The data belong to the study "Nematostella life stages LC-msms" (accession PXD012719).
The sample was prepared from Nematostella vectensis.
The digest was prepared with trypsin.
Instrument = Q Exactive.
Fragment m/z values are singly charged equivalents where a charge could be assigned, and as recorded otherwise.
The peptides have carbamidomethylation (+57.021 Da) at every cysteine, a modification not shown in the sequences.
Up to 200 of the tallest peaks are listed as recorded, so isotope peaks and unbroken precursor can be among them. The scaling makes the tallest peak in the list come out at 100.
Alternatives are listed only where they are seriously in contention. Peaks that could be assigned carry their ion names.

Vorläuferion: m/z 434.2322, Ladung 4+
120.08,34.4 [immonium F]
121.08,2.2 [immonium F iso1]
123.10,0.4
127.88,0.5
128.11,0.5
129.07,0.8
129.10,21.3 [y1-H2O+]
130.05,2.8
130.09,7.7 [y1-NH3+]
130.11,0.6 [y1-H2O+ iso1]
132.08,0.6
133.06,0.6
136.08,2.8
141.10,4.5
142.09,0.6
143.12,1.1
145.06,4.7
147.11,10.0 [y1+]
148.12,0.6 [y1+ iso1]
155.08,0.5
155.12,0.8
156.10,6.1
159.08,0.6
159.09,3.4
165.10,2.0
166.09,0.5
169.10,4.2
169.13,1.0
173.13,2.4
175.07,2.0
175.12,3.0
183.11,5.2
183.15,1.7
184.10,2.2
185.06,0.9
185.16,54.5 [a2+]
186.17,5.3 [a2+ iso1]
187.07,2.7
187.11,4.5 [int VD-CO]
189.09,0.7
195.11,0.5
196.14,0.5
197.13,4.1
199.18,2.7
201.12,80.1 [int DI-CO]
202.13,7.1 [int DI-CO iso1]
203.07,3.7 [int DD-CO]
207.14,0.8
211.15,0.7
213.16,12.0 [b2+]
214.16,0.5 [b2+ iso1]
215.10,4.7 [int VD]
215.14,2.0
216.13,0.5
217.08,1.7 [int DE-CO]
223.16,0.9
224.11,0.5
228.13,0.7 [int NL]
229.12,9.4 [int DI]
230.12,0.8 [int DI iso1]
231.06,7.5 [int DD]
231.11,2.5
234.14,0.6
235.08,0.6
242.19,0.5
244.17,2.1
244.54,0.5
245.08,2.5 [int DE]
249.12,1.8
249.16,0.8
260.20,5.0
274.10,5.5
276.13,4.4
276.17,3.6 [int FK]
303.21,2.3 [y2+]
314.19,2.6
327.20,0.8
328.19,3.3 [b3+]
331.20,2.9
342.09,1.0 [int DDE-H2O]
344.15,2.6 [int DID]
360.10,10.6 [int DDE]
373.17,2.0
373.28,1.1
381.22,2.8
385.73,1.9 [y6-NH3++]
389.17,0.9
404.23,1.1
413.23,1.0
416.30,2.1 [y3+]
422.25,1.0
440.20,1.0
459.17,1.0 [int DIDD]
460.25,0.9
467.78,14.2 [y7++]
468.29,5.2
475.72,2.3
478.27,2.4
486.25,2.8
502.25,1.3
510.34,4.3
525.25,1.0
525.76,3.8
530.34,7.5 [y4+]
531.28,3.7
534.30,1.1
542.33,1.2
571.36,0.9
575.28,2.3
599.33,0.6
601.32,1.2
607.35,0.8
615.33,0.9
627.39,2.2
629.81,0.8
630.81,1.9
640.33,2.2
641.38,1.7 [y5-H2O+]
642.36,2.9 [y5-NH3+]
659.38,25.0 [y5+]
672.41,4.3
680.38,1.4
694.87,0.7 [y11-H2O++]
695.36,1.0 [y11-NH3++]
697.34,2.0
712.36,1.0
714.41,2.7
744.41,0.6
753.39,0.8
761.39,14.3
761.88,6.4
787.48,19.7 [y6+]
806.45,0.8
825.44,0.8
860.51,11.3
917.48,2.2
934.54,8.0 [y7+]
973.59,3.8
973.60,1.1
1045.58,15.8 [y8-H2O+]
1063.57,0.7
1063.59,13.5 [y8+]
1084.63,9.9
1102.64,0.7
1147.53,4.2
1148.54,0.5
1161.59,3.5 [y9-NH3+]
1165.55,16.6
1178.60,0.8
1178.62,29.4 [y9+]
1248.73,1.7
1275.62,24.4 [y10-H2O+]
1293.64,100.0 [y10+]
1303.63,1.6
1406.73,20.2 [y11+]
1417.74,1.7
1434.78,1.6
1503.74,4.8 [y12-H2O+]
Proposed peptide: LVDIDDEFKENLRK [99%]
Intensity explained: 70%
Cleavages seen: 12 of 13
From protein: GB1/RHD3-type G domain-containing protein (NEMVEDRAFT_v1g99345, A7RZT7)